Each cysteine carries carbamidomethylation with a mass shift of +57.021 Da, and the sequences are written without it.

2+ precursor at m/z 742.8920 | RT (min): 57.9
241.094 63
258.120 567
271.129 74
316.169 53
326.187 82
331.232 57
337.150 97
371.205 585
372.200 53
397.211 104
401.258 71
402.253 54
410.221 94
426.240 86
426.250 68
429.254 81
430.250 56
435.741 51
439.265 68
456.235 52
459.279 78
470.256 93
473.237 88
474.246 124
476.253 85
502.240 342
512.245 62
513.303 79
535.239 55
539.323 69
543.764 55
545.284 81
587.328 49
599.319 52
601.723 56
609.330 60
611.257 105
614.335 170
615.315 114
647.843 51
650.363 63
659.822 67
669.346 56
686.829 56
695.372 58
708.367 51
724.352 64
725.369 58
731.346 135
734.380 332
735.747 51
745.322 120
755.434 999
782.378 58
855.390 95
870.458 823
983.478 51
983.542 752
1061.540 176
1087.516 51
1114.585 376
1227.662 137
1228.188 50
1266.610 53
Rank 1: WALMIDPQAQALK
Confidence in the match: very high
Modified residues: none
Calculated mass: 1483.7857 Da
Precursor mass error: -11.0 ppm
Intensity explained: 61%
Backbone bonds with an ion: 6 of 12
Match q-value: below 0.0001
Order not shown by the fragments: W1-A2, P7-Q10, A11-K13
Identified fragments: 258.120: b2, 331.232: y3, 371.205: b3, 473.237: int LMID, 474.246: a4, 502.240: b4, 513.303: y5-NH3, 609.330: int PQAQAL, 614.335: y11^2+, 734.380: precursor-NH3^2+, 755.434: y7, 870.458: y8, 983.542: y9, 1114.585: y10, 1227.662: y11

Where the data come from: Digestion: trypsin. Recorded on timsTOF Pro.